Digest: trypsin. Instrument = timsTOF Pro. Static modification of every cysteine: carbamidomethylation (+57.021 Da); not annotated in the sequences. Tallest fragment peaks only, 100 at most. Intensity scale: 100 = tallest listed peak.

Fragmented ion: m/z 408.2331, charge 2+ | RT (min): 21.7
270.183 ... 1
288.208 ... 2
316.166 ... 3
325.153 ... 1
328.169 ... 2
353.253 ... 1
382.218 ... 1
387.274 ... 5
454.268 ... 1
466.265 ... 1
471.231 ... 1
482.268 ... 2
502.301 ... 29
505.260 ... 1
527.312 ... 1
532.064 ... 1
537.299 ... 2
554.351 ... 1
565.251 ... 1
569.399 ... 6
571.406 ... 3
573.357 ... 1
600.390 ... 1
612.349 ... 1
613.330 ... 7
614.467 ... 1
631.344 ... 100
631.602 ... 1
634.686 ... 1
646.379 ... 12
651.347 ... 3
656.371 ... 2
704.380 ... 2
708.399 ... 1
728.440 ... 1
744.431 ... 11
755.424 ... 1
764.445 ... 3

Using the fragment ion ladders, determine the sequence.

Precursor at m/z 408.2331 and 2+, hence neutral mass 814.452 Da.

y ions read from the C-terminal end; the starting point is water plus a proton (19.018):
y2 288.208: +269.190 = possibly L/I + R (order not shown)
y3 387.274: +99.066 = V
y4 502.301: +115.027 = D
y5 631.344: +129.043 = E
y6 744.431: +113.087 = L/I
MH+ minus the last y ion: 71.03 = A

So far the sequence reads ALEDV[269.190], with masses in place of the unread parts. Mass does not tell L from I, so L stands for either.

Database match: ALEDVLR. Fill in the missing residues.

Gap 269.190 -> LR (269.185)
Calculated mass 814.455 Da; observed 814.452 Da.

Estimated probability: 99%
Fragment matches: 631.344 y5+; 502.301 y4+; 744.431 y6+; 613.330 y5-H2O+; 387.274 y3+; 288.208 y2+